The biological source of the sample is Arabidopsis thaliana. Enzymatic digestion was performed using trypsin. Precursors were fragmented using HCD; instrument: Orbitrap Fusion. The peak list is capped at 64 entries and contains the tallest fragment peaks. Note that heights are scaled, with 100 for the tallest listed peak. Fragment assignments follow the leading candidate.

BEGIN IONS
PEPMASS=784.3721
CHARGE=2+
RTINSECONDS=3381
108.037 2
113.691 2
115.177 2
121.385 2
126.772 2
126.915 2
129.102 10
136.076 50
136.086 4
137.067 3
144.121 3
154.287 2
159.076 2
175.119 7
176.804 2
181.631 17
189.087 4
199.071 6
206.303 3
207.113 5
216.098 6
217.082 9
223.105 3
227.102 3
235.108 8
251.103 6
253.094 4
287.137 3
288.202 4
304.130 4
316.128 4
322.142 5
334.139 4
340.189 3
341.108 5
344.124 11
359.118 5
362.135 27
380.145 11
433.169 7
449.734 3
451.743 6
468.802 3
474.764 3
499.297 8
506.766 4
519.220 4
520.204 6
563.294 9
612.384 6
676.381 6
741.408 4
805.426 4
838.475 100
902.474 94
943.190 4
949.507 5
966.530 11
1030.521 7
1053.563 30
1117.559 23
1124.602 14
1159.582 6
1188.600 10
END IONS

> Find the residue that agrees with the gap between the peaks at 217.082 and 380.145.
gap=163.063; residue=tyrosine (Y); residue mass=163.063

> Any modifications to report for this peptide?
Yes. What should be reported: oxidation on M12.

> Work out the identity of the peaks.
175.119 → y1
563.294 → y4
676.381 → y5
805.426 → y6
902.474 → y7
451.743 → y7^2
1030.521 → y8
1117.559 → y9
1188.600 → y10
217.082 → b2
380.145 → b3
499.297 → y4-CH4SO
612.384 → y5-CH4SO
838.475 → y7-CH4SO
966.530 → y8-CH4SO
506.766 → y8-H2O^2
1053.563 → y9-CH4SO
1124.602 → y10-CH4SO
199.071 → b2-H2O
362.135 → b3-H2O
433.169 → b4-H2O
520.204 → b5-H2O
189.087 → a2
159.076 → int. AS
207.113 → int. YA-CO
216.098 → int. SQ
223.105 → int. SY-CO
227.102 → int. PE
235.108 → int. YA
251.103 → int. SY
287.137 → int. ASQ
304.130 → int. SYA-H2O
322.142 → int. SYA
340.189 → int. PEI
136.076 → imm Y

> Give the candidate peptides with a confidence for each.
ESYASQPEIQLM(+15.99)R
P(correct): 0.99

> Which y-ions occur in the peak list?
y1, y4, y5, y6, y7, y8, y9 and y10.